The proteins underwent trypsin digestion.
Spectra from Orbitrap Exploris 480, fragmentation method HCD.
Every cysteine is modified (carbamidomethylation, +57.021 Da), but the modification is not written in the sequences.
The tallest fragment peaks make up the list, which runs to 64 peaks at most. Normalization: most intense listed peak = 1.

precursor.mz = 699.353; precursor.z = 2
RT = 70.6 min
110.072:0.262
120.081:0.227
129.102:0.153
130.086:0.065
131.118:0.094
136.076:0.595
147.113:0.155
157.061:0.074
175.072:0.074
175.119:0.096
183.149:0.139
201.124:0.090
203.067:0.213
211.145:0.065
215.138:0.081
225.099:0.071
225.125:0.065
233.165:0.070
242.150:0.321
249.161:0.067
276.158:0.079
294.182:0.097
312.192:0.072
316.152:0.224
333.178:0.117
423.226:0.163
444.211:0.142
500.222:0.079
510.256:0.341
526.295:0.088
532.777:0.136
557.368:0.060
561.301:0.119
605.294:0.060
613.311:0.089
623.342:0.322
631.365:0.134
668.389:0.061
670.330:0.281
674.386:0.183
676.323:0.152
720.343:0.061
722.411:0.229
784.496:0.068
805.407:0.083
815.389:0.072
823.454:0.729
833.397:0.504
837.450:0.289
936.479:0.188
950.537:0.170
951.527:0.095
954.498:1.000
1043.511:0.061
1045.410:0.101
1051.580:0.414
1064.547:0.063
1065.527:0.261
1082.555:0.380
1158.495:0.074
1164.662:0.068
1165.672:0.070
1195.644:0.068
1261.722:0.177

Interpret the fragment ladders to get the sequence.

For precursor m/z 699.353 and charge 2+: neutral mass 1396.691 Da.

y-ion series, C-terminus onward, starting at 19.018 (water plus a proton):
y1 147.113: +128.095 = K
y2 276.158: +129.045 = E
y3 423.226: +147.068 = F
y4 510.256: +87.030 = S
y5 623.342: +113.086 = L/I
y6 722.411: +99.069 = V
y7 823.454: +101.043 = T
y8 954.498: +131.044 = M
y9 1082.555: +128.057 = Q
y10 1195.644: +113.089 = L/I
The gap from the last y ion to the whole peptide (MH+) is 202.05, which corresponds to tentatively D + S, order unknown

b series from the N-terminal end, starting value H+ (1.007):
b2 203.067: +202.060 = tentatively A + M, or D + S, order unknown
b3 316.152: +113.085 = L/I
b4 444.211: +128.059 = Q

Sequence with mass gaps: <202.060>LQMTVLSFEK. L = Leu or Ile.

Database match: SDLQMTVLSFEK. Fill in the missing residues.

Gap 202.060 -> SD (202.059)
Whole peptide: calculated 1396.691 Da, measured 1396.691.

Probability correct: 99%
Fragment annotation:
120.08,F immonium
129.10,y_1-18
130.09,y_1-17
147.11,y_1
175.07,a_2
201.12,int(TV)
203.07,b_2
242.15,int(LQ)
276.16,y_2
316.15,b_3
423.23,y_3
444.21,b_4
510.26,y_4
532.78,y_9-18^2
623.34,y_5
722.41,y_6
823.45,y_7
936.48,y_8-18
954.50,y_8
1064.55,y_9-18
1065.53,y_9-17
1082.56,y_9
1195.64,y_10